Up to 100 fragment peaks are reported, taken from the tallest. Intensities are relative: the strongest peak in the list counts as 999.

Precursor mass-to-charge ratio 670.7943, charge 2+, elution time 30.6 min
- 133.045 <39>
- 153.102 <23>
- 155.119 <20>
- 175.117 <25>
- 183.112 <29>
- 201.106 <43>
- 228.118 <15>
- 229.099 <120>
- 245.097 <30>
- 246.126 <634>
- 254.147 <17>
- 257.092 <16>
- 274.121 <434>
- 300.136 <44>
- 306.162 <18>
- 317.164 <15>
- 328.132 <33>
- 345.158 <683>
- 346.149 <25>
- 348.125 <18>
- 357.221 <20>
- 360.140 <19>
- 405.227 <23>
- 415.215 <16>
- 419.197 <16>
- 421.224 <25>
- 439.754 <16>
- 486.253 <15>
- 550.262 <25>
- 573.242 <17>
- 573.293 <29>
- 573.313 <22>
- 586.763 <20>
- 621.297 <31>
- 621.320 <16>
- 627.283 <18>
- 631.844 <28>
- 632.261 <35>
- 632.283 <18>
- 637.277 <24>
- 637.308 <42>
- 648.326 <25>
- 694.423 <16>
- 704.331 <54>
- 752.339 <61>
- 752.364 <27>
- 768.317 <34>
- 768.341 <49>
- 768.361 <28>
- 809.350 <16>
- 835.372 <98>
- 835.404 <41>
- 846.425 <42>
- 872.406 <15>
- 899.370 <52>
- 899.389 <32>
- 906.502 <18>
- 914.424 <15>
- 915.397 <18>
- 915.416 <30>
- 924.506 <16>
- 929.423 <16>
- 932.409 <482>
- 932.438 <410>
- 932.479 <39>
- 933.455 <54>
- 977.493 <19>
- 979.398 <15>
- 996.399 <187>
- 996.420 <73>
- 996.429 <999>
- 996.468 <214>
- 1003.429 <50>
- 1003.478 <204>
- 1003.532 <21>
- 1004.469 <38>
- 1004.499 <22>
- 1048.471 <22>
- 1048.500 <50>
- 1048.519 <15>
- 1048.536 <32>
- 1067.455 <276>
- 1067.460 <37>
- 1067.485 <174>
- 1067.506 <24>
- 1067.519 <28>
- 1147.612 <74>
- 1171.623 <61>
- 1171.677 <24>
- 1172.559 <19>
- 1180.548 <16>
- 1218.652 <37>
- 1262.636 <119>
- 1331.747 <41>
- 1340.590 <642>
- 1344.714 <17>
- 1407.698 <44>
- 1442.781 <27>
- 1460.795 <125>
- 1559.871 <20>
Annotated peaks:
y_1	175.117
y_2	306.162
y_3	405.227
y_5	621.297
y_6	768.341
y_7	899.370
y_8	996.429
y_9	1067.460
y_10	1180.548
b_2	274.121
b_3	345.158
b_5	573.242
y_7-CH4SO	835.372
y_8-NH3	979.398
a_1	133.045
a_2	246.126
a_3	317.164
int APM	300.136
ID: C(+57.02)LAPMM(+15.99)SEVMR
Confidence: 0.80
Other possibilities: C(+57.02)LAPM(+15.99)MSEVMR [0.15]; C(+57.02)LAPMMSEVM(+15.99)R [0.05]
Protein match: Trifunctional enzyme subunit alpha, mitochondrial (Hadha, Q8BMS1) | Organism: Mus musculus | Observed mass: 1339.574 Da

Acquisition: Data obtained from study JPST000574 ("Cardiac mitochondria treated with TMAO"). Source organism: Mus musculus. Recorded for this sample: run type: fraction series; material: cardiac mitochondria; extract: SDS-PAGE in-gel tryptic digest. The digest was prepared with trypsin. MS used: TripleTOF 5600.